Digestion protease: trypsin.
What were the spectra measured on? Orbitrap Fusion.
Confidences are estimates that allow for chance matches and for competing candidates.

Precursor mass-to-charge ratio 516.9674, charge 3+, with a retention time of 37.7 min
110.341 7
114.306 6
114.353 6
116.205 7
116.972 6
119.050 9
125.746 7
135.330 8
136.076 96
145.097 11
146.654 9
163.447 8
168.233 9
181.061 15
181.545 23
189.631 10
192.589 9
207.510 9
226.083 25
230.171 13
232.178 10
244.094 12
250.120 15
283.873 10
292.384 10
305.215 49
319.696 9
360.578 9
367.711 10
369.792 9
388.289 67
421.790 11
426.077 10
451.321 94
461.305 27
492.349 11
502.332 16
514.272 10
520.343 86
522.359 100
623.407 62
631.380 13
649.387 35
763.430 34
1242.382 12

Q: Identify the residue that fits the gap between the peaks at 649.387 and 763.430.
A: The distance between the peaks is 114.043, which fits the residue mass of asparagine (N), 114.043.

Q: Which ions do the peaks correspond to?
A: y1 = 451.321, y2 = 522.359, y3 = 623.407, b2 = 520.343, b3 = 649.387, b4 = 763.430, b6++ = 514.272, b2-H2O = 502.332, b3-H2O = 631.380, a2 = 492.349, int EN-H2O = 226.083, int EN = 244.094, imm Y = 136.076, whole tag = 305.215

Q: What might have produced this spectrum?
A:
#1 SK(tmtpro)ENYTAK(tmtpro): 99%

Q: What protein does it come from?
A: F-BAR domain only protein 2 (Fcho2, Q3UQN2), residues 139 to 146.